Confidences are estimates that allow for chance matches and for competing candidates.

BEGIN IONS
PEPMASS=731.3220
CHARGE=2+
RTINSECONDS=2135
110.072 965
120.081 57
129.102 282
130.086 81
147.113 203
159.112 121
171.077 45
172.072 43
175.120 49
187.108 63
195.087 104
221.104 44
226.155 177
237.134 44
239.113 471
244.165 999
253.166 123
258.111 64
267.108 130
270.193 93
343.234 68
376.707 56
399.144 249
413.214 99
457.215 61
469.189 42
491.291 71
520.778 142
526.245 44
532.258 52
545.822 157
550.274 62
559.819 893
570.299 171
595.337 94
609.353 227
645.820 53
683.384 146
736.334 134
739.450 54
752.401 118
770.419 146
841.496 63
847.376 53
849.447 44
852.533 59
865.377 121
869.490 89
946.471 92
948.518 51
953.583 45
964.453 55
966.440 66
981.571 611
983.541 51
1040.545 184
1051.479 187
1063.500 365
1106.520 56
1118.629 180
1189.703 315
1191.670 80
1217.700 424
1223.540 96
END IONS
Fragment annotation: 147.113 = y1+; 966.440 = y8+; 1063.500 = y9+; 532.258 = y9++; 1223.540 = y10+; 239.113 = b2+; 399.144 = b3+; 129.102 = y1-H2O+; 130.086 = y1-NH3+; 221.104 = b2-H2O+; 469.189 = int PPC[Carbamidomethyl]N; 110.072 = imm H; 120.081 = imm F
Assignment: THC[Carbamidomethyl]PPC[Carbamidomethyl]NPGFFK, 0.90
PTMs: carbamidomethylation on C3 and carbamidomethylation on C6
Mass error: -2.4 ppm
Intensity explained: 28%
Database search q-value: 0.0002
Protein: Endosome/lysosome-associated apoptosis and autophagy regulator 1 (ELAPOR1, Q6UXG2)
Taxon: Homo sapiens
Observed mass: 1460.629 Da
Order taken from the database: T1-H2, P5-F11
Another precursor seems to contribute: IRPTAVTLEHVPK, charge 2, m/z 730.93; its peaks: 244.165 = y2+; 270.193 = b2+; 343.234 = y3+; 852.533 = b8+; 981.571 = b9+; 1118.629 = b10+; 1191.670 = y11+; 1217.700 = b11+

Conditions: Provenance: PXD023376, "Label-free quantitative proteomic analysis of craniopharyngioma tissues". This sample is of Homo sapiens origin. Sample details: material: tumor tissue; clinical group: adamantinomatous craniopharyngioma. Proteolysis: trypsin. Note that the data were acquired on Q Exactive Plus with HCD fragmentation.